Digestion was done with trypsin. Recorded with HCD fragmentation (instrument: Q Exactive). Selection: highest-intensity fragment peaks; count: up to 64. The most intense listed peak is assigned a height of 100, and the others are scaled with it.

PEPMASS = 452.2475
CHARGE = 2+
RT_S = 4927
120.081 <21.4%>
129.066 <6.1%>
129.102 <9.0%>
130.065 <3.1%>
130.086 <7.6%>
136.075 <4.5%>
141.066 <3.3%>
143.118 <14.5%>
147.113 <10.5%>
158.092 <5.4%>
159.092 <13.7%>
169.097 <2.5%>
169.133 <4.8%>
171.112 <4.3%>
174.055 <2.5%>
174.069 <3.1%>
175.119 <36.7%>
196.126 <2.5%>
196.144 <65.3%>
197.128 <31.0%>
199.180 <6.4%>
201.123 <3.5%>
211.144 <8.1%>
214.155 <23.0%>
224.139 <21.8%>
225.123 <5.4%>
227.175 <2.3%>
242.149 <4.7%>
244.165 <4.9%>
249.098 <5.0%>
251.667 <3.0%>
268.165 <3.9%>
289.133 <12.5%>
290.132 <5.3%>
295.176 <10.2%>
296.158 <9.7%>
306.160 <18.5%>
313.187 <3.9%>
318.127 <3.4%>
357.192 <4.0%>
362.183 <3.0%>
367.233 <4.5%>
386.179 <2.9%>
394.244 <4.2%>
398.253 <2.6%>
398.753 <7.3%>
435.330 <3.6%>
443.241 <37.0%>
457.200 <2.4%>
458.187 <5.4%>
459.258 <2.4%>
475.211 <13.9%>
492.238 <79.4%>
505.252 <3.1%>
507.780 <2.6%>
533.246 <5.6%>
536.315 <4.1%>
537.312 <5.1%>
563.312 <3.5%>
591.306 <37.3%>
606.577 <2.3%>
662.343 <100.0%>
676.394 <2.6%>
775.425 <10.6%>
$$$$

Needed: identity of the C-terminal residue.
R (arginine).

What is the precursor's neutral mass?
902.480 Da = 2 × (m/z − 1.00728).

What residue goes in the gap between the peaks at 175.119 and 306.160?
With a residue mass of 131.040, methionine (M) matches the gap of 131.041.

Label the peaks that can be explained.
175.119 y1
306.160 y2
492.238 y3
591.306 y4
296.158 y4^2
662.343 y5
775.425 y6
242.149 b2
313.187 b3
158.092 y1-NH3
289.133 y2-NH3
475.211 y3-NH3
224.139 b2-H2O
225.123 b2-NH3
295.176 b3-H2O
394.244 b4-H2O
214.155 a2
443.241 precursor-H2O^2
143.118 int AV-CO
171.112 int AV
290.132 int WM-CO
318.127 int WM
357.192 int AVW
159.092 immonium W

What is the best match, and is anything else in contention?
QLAVWMR
Estimated probability: 99%
Alternatives: nothing close